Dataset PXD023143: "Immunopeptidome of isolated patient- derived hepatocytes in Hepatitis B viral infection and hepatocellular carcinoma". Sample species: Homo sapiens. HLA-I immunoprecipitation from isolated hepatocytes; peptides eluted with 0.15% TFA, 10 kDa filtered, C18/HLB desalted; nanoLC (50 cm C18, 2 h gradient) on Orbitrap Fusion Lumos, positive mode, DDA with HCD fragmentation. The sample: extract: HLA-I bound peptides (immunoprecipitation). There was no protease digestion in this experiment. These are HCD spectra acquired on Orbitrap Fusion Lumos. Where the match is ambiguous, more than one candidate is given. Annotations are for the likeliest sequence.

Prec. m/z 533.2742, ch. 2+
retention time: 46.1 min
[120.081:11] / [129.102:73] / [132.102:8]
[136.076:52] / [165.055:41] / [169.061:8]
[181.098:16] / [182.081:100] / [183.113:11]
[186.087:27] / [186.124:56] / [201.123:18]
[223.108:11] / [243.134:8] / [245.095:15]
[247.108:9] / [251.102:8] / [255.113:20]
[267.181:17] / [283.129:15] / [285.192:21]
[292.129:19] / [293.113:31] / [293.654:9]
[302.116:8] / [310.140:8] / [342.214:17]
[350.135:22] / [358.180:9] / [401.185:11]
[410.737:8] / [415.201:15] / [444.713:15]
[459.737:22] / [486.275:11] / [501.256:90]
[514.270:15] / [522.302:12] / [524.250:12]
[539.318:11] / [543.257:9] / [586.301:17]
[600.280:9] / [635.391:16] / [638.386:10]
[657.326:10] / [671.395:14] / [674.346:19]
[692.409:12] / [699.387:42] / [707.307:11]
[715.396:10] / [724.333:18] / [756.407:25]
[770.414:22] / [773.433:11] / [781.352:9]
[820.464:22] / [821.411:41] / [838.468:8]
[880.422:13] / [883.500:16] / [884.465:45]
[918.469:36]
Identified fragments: 136.076 -> imm Y, 182.081 -> y1, 186.124 -> b2, 267.181 -> b3-H2O, 285.192 -> b3, 292.129 -> y2-H2O, 293.113 -> y2-NH3, 293.654 -> b6²⁺, 302.116 -> internal GPM[+15.9949], 310.140 -> y2, 342.214 -> b4, 350.135 -> y3-NH3, 358.180 -> internal PM[+15.9949]I, 401.185 -> internal VGPM[+15.9949], 415.201 -> internal GPM[+15.9949]I, 522.302 -> b6-CH4SO, 543.257 -> internal PM[+15.9949]IGQ, 586.301 -> b6, 635.391 -> b7-CH4SO, 671.395 -> a7, 692.409 -> b8-CH4SO, 699.387 -> b7, 707.307 -> y6-NH3, 724.333 -> y6, 756.407 -> b8, 781.352 -> y7, 820.464 -> b9-CH4SO, 880.422 -> y8, 884.465 -> b9
Likeliest peptide: GKVGPM[+15.9949]IGQY - 99%
PTMs: oxidation on M6; Chemical formula: C47H76N12O14S; Backbone bonds with an ion: 7 of 9; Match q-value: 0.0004; Protein match: WD repeat domain phosphoinositide-interacting protein 4 (WDR45, Q9Y484); Position in protein: 281-290; Organism: Homo sapiens